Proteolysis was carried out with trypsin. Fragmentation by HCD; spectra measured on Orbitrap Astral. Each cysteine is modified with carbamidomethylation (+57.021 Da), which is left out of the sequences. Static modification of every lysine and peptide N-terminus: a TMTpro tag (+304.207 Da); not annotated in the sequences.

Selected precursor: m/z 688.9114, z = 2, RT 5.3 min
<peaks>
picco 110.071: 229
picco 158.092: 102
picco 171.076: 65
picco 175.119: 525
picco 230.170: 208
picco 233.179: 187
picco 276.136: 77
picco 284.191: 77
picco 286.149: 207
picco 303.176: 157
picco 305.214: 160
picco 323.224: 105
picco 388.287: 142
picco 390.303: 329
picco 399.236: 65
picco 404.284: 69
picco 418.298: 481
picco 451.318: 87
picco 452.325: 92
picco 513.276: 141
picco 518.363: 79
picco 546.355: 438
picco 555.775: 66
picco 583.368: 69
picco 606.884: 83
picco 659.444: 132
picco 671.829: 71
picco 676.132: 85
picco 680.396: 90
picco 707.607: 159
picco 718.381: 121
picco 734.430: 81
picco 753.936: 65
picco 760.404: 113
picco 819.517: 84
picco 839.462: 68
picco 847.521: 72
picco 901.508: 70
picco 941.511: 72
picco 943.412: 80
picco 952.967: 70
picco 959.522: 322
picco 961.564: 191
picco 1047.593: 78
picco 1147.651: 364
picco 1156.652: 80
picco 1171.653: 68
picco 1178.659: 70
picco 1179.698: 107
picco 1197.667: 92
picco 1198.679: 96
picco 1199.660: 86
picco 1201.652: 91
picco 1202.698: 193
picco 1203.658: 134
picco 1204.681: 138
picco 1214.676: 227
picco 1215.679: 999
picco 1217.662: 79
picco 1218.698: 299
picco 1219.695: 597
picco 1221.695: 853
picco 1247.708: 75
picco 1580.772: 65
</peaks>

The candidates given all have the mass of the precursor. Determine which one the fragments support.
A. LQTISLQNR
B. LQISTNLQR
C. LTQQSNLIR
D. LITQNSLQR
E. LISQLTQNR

B, LQISTNLQR. Matched fragment ions of the b and y series: 6 for A, 10 for B, 4 for C, 6 for D and 4 for E.

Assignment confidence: very high, 99%
Fragment assignments: y1 (175.119); y2 (303.176); y6 (718.381); y8 (959.522); b1 (418.298); b2 (546.355); b3 (659.444); b5 (847.521); b6 (961.564); b8 (1202.698); y1-NH3 (158.092); y2-NH3 (286.149); y3-NH3 (399.236); y4-NH3 (513.276); y8-H2O (941.511); a1 (390.303); a2 (518.363); precursor-NH3 2+ (680.396); tag ion (305.214)